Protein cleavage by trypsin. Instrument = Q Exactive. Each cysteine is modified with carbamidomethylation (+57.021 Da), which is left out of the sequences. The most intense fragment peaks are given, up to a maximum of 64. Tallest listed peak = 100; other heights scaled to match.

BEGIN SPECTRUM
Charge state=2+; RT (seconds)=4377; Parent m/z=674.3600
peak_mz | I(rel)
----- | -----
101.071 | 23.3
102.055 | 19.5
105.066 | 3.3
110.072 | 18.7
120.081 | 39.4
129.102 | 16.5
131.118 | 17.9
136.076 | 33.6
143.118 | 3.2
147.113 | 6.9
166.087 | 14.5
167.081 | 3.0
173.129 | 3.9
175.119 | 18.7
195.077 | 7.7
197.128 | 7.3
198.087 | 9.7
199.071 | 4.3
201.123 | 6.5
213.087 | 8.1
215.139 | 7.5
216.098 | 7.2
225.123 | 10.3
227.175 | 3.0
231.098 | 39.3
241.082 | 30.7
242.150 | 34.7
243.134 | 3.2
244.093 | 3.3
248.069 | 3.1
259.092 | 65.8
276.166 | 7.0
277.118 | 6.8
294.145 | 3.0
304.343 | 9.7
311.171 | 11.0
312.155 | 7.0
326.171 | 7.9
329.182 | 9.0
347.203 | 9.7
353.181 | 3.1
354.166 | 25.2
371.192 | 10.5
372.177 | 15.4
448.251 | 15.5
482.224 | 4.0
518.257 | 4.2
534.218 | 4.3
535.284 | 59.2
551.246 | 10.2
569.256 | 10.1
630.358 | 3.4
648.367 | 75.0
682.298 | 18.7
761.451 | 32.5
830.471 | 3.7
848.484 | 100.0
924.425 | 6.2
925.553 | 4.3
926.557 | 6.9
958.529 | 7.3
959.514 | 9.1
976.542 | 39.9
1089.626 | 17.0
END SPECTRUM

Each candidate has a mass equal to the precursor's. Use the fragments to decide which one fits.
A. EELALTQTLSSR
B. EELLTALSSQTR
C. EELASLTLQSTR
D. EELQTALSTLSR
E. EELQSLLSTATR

Answer: E
b and y ions that find a matching peak: 5 for A, 6 for B, 6 for C, 6 for D and 12 for E.

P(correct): 99%
Matched peaks:
- 848.484: y8
- 648.367: y6
- 259.092: b2
- 535.284: y5
- 976.542: y9
- 231.098: a2
- 242.150: internal LQ
- 761.451: y7
- 241.082: b2-H2O
- 354.166: b3-H2O
- 101.071: imm(Q)
- 102.055: a1
- 175.119: y1
- 1089.626: y10
- 448.251: y4
- 372.177: b3
- 311.171: internal LQS-H2O
- 371.192: internal ELQ
- 225.123: internal EL-H2O
- 569.256: b5-H2O
- 198.087: internal QS-H2O
- 347.203: y3
- 959.514: y9-NH3
- 329.182: internal LQS
- 215.139: internal EL-CO
- 958.529: y9-H2O
- 216.098: internal QS
- 276.166: y2
- 201.123: internal SL
- 518.257: y5-NH3
- 482.224: b4-H2O
- 173.129: internal SL-CO
- 830.471: y8-H2O
- 630.358: y6-H2O
- 243.134: internal EL
- 353.181: internal ELQ-H2O
- 227.175: internal LL